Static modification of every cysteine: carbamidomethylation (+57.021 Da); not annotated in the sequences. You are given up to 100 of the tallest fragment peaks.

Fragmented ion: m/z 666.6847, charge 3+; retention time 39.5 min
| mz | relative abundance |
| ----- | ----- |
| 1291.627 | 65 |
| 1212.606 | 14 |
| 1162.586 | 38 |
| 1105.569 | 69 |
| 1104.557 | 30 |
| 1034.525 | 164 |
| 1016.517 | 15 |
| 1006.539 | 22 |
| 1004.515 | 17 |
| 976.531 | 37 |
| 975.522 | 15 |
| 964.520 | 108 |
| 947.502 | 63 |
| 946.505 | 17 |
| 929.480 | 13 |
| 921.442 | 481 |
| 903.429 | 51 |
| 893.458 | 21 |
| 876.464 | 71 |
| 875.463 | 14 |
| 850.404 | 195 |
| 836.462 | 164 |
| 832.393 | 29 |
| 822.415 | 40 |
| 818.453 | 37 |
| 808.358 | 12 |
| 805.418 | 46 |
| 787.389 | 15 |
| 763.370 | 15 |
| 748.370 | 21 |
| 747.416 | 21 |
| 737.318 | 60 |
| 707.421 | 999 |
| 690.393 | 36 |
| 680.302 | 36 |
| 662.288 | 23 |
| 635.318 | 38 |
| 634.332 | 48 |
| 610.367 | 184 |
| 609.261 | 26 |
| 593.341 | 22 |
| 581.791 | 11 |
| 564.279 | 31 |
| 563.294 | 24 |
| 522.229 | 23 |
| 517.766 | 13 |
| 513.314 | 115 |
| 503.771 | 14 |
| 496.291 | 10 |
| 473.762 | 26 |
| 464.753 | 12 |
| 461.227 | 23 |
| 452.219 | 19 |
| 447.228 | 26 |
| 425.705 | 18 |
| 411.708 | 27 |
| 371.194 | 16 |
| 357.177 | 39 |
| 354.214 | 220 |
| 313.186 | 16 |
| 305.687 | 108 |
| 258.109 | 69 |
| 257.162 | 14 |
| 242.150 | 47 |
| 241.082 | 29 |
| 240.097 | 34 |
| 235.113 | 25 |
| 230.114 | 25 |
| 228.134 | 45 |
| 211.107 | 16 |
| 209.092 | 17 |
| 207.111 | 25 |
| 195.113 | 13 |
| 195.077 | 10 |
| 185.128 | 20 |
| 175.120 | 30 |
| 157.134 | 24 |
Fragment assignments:
157.134  internal-IA-28
175.120  y1
185.128  internal-IA
195.113  internal-PP
230.114  internal-QE-28
240.097  internal-QE-18
242.150  internal-IQ
257.162  y4^2
258.109  internal-QE
305.687  y5^2
313.186  internal-AIQ
354.214  y6^2
371.194  internal-IQE
425.705  b9^2
452.219  b10-18^2
461.227  b10^2
473.762  y8-18^2
496.291  y4-17
513.314  y4
517.766  b11^2
522.229  b5
563.294  internal-PHSAGI
581.791  b12^2
593.341  y5-17
609.261  b6
610.367  y5
662.288  b7-18
680.302  b7
690.393  y6-17
707.421  y6
737.318  b8
818.453  y7-18
822.415  a9
832.393  b9-18
836.462  y7
850.404  b9
903.429  b10-18
921.442  b10
946.505  y8-18
947.502  y8-17
964.520  y8
1016.517  b11-18
1034.525  b11
1162.586  b12
1291.627  b13
Potential peptides:
1) ASEPHSAGIAIQEPPPQIR: near certain
Chemical formula: C87H140N26O28 | Theoretical neutral mass: 1997.0330 Da | Explained intensity: 82% | Bonds covered: 12 of 18 | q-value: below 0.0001 | Protein match: Acyl-CoA thioesterase-like N-terminal HotDog domain-containing protein (SMACR_02047, A0A8S8ZXJ7) | Protein positions: 186-204 | Precursor neutral mass: 1997.032 Da

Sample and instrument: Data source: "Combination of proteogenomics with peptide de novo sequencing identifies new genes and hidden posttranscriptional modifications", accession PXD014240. The sample is from Sordaria macrospora. Experimental condition: strain: R19027 (wild type); genotype: wild type; genome: PRJNA391581; material: mycelium; time: 7 days; medium: BMM liquid medium; method: trypsin digestion, pH 8. Proteolytic enzyme: trypsin.